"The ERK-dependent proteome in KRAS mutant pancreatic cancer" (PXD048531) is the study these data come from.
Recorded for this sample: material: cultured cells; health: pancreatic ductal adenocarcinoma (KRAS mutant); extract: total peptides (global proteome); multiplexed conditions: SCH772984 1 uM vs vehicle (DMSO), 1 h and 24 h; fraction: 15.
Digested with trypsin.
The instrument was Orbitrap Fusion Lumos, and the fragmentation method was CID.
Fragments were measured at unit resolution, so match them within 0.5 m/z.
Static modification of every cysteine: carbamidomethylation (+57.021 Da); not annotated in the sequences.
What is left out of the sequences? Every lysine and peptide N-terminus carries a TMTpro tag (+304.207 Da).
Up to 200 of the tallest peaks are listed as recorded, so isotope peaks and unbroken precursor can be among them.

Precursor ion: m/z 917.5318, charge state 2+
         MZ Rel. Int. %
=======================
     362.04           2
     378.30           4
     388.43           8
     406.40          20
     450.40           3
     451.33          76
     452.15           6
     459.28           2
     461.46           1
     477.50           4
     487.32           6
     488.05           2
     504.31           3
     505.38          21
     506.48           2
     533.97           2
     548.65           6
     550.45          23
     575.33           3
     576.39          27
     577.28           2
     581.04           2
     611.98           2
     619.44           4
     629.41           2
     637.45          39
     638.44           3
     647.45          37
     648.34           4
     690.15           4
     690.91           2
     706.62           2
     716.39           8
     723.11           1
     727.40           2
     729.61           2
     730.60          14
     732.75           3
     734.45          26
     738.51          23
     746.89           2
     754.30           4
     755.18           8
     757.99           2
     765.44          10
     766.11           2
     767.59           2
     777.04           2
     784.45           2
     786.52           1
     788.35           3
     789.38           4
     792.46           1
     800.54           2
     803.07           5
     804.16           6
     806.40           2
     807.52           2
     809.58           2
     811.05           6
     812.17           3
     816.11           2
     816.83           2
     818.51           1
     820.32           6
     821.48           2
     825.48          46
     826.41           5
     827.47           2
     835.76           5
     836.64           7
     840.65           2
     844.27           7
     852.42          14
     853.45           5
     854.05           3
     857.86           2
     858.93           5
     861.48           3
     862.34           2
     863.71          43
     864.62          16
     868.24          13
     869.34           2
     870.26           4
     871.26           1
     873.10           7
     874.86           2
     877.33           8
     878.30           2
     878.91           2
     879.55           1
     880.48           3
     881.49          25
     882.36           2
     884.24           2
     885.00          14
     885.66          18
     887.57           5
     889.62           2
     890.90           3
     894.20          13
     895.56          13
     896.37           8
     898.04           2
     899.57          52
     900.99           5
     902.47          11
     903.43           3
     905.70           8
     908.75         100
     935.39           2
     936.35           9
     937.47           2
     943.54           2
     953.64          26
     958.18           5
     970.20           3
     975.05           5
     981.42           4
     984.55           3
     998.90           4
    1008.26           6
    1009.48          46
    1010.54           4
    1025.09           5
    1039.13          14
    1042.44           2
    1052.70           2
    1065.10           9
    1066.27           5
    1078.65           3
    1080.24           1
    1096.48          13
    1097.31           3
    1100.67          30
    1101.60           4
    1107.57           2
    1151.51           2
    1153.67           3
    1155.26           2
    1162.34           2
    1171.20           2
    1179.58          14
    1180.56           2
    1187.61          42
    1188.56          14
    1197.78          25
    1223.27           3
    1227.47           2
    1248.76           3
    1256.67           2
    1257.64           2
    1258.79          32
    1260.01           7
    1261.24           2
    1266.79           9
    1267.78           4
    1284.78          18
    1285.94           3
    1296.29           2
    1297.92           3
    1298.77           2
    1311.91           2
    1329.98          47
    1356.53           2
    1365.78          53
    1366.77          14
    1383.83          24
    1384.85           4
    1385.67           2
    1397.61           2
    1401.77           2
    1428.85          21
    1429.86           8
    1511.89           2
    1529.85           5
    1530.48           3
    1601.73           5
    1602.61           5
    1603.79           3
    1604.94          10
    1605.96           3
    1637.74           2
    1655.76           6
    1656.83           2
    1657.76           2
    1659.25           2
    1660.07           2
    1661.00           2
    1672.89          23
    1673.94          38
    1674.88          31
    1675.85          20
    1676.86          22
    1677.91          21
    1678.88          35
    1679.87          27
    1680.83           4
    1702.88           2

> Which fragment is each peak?
y1 +K = 451.33; y2 +V = 550.45; y3 +S = 637.45; y4 +T = 738.51; y5 +S = 825.48; y6 +Q = 953.64; y7 +F = 1100.67; y8 +S = 1187.61; y9 +A = 1258.79; y10 +A = 1329.98; y11 +V = 1428.85; b1 +T = 406.40; b2 +V = 505.38; b3 +A = 576.39; b4 +A = 647.45; b5 +S = 734.45; b6 +F = 881.49; b7 +Q = 1009.48; b9 +ST = 1197.78; b10 +S = 1284.78; b11 +V = 1383.83; y5-H2O = 807.52; b2-H2O = 487.32; b5-H2O = 716.39; b8-H2O = 1078.65; b9-H2O = 1179.58; b10-H2O = 1266.79; b11-H2O = 1365.78; a1 = 378.30; precursor-H2O²⁺ = 908.75; y1 M+1 = 452.15; b2 M+1 = 506.48; b3 M+1 = 577.28; y3 M+1 = 638.44; b4 M+1 = 648.34; y5 M+1 = 826.41; b6 M+1 = 882.36; b7 M+1 = 1010.54; y7 M+1 = 1101.60; y8 M+1 = 1188.56; b10 M+1 = 1285.94; b11 M+1 = 1384.85; y11 M+1 = 1429.86

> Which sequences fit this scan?
* TVAASFQSTSVK (prob. 99%)

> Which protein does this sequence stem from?
LIM domain and actin-binding protein 1 (LIMA1, Q9UHB6), residues 592 to 603.

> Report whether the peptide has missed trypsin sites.
The peptide contains none.